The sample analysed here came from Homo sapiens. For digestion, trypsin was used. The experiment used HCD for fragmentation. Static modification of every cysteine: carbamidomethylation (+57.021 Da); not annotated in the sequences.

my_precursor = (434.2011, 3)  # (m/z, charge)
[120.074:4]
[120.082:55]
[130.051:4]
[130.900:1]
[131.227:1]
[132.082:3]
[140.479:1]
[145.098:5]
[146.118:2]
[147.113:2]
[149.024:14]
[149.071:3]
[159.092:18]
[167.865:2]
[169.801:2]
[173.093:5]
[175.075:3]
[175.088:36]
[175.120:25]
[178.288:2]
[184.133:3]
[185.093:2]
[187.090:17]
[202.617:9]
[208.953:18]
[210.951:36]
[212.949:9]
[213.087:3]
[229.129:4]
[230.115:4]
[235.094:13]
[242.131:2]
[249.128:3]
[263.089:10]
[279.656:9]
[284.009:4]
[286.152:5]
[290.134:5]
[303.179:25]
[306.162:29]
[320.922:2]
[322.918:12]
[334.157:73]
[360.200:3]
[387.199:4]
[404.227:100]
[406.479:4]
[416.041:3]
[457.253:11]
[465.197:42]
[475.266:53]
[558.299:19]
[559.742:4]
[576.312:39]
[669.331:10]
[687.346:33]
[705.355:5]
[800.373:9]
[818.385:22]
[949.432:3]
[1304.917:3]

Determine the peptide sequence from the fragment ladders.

A neutral mass of 1299.581 Da follows from the precursor at m/z 434.2011 with charge 3+.

For the y series, read from the C-terminus and start from water plus a proton (19.018):
y1 175.120: +156.102 = R
y2 303.179: +128.059 = Q
y3 404.227: +101.048 = T
y4 475.266: +71.039 = A
y5 576.312: +101.046 = T
y6 705.355: +129.043 = E
Last y -> MH+ (whole peptide): 595.23 = an unresolved gap

b ions, from the N-terminus, starting at a proton (1.007):
b2 334.157: +333.150 = a gap that fits F + W (order open)
b3 465.197: +131.040 = M

b 465.197 plus y 705.355 differs from the neutral mass plus two protons by 131.04 = M

Reading, N- to C-terminus: [gap 333.150]MMETATQR (unresolved stretches are given as masses).

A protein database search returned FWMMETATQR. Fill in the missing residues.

FW accounts for the 333.150 gap (calc. 333.148).
Its calculated mass is 1299.574 Da, and the precursor gives 1299.581.

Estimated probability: 99%
Identified fragments:
m/z 175.120: y1+
m/z 303.179: y2+
m/z 404.227: y3+
m/z 202.617: y3++
m/z 475.266: y4+
m/z 576.312: y5+
m/z 705.355: y6+
m/z 334.157: b2+
m/z 465.197: b3+
m/z 286.152: y2-NH3+
m/z 387.199: y3-NH3+
m/z 457.253: y4-H2O+
m/z 229.129: y4-H2O++
m/z 558.299: y5-H2O+
m/z 279.656: y5-H2O++
m/z 687.346: y6-H2O+
m/z 818.385: y7-H2O+
m/z 949.432: y8-H2O+
m/z 306.162: a2+
m/z 145.098: int. TA-CO
m/z 173.093: int. TA
m/z 230.115: int. TQ
m/z 235.094: int. MM-CO
m/z 263.089: int. MM
m/z 120.082: imm F
m/z 159.092: imm W